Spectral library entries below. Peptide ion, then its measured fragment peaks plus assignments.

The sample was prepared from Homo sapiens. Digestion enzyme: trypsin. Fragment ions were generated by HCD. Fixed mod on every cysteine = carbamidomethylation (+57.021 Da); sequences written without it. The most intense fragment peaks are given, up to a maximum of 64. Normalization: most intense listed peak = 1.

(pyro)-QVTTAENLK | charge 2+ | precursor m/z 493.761
'147.113' '0.245' = y1+
'167.081' '0.064'
'173.128' '0.087' = internal VT-CO
'175.107' '0.088' = internal TT-CO
'183.112' '0.490' = a2+
'185.092' '0.223' = internal TT-H2O
'185.127' '0.278'
'186.087' '0.117'
'187.144' '0.083'
'201.086' '0.058' = internal AE
'201.123' '0.277' = internal VT
'203.102' '0.076' = internal TT
'211.107' '0.092' = b2+
'215.138' '0.092'
'216.122' '0.069'
'227.066' '0.072'
'242.185' '0.209' = y2-H2O+
'244.092' '0.112' = internal EN
'244.165' '0.057'
'252.177' '0.062'
'256.164' '0.083'
'260.196' '0.217' = y2+
'261.155' '0.120'
'266.148' '0.055'
'285.185' '0.079'
'288.201' '0.087'
'291.694' '0.055'
'294.144' '0.076' = b3-H2O+
'312.154' '0.187' = b3+
'314.168' '0.061'
'315.130' '0.092' = internal AEN
'338.184' '0.060' = y6++
'355.124' '0.099'
'357.692' '0.330'
'369.249' '0.100'
'370.700' '0.355'
'374.239' '0.305' = y3+
'377.181' '0.313'
'379.703' '0.056' = y7-H2O++
'395.191' '0.373' = b4-H2O+
'428.245' '0.095'
'438.270' '0.120'
'448.754' '0.068'
'461.406' '0.496'
'475.751' '0.266'
'485.275' '0.091' = y4-H2O+
'496.349' '0.056'
'503.283' '0.478' = y4+
'529.279' '0.299'
'543.266' '0.112'
'560.307' '0.084'
'564.852' '0.059'
'574.319' '1.000' = y5+
'598.348' '0.056'
'611.373' '0.065'
'650.340' '0.066'
'675.367' '0.598' = y6+
'700.361' '0.097'
'716.360' '0.066'
'762.365' '0.294'
'776.416' '0.201' = y7+
'799.436' '0.188'
'820.283' '0.059'
'978.394' '0.061'
Probability: 99%

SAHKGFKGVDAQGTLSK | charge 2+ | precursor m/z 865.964
'110.071' '0.524' = immonium H
'129.102' '0.474' = y1-H2O+
'130.086' '0.096' = y1-NH3+
'147.112' '0.134' = y1+
'216.134' '0.091' = y2-H2O+
'234.145' '0.507' = y2+
'241.082' '0.078'
'248.151' '0.080'
'260.197' '0.070'
'266.161' '0.532' = internal HK
'278.125' '0.238' = b3-H2O+
'296.135' '1.000' = b3+
'347.229' '0.252' = y3+
'371.228' '0.065'
'424.230' '0.494' = b4+
'448.277' '0.167' = y4+
'455.189' '0.084'
'461.288' '0.143' = internal KGFK
'481.252' '0.311' = b5+
'489.280' '0.079'
'505.298' '0.276' = y5+
'598.342' '0.079'
'600.327' '0.133' = a6+
'604.307' '0.067'
'613.816' '0.088' = b12++
'628.320' '0.299' = b6+
'633.353' '0.088' = y6+
'678.849' '0.077'
'683.845' '0.179' = b14-H2O++
'686.377' '0.062' = y7-H2O+
'692.848' '0.159' = b14++
'704.393' '0.535' = y7+
'718.398' '0.152' = y14++
'732.401' '0.087'
'735.389' '0.081'
'749.392' '0.123' = b15++
'756.414' '0.167' = b7+
'786.928' '0.292' = y15++
'792.910' '0.134' = b16++
'801.403' '0.084' = y8-H2O+
'819.421' '0.592' = y8+
'856.957' '0.243' = prec-H2O++
'857.445' '0.096' = prec-NH3++
'870.462' '0.062'
'884.505' '0.098' = a9+
'912.504' '0.280' = b9+
'918.479' '0.102'
'975.509' '0.359' = y10+
'1027.531' '0.252' = b10+
'1028.521' '0.103'
'1098.568' '0.152' = b11+
'1103.607' '0.221' = y11+
'1202.637' '0.066'
'1213.567' '0.074'
'1226.627' '0.154' = b12+
'1250.655' '0.104'
'1283.625' '0.079'
'1289.659' '0.150'
'1307.695' '0.620' = y13+
'1342.625' '0.125'
'1435.792' '0.296' = y14+
'1436.765' '0.081'
'1470.677' '0.141'
'1556.763' '0.061'
Probability: 99%

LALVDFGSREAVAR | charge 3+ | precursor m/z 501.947
'120.081' '0.027' = immonium F
'157.134' '0.306' = a2+
'158.093' '0.014' = y1-NH3+
'175.119' '0.095' = y1+
'185.129' '0.316' = b2+
'185.164' '0.104' = internal LV-CO
'187.108' '0.018'
'197.129' '0.033'
'201.087' '0.014' = internal EA
'213.160' '0.028' = internal LV
'215.139' '0.175'
'225.124' '0.024'
'229.129' '0.020' = y2-NH3+
'232.141' '0.017'
'235.107' '0.023'
'243.134' '0.070'
'246.156' '0.015' = y2+
'253.191' '0.025'
'298.213' '0.069' = b3+
'314.170' '0.019'
'328.187' '0.021' = internal LVD
'333.188' '0.045'
'338.207' '0.064'
'356.217' '0.013'
'382.211' '0.019'
'409.242' '0.016'
'416.261' '0.030' = y4+
'423.232' '0.041' = y8++
'446.272' '0.096'
'480.256' '0.019'
'488.251' '0.030' = y9-NH3++
'496.767' '0.578' = y9++
'545.303' '0.024' = y5+
'545.769' '0.021' = y10-NH3++
'554.281' '0.481' = y10++
'557.306' '0.017'
'575.315' '0.152'
'595.309' '0.014'
'603.815' '0.516' = y11++
'646.352' '0.205'
'651.353' '0.026' = y12-H2O++
'651.846' '0.024' = y12-NH3++
'660.357' '1.000' = y12++
'687.367' '0.013' = y13-NH3++
'695.875' '0.537' = y13++
'747.376' '0.015'
'759.436' '0.178'
'763.420' '0.012'
'828.428' '0.048' = y8-NH3+
'975.496' '0.023' = y9-NH3+
'1090.521' '0.047' = y10-NH3+
'1145.588' '0.020'
Probability: 99%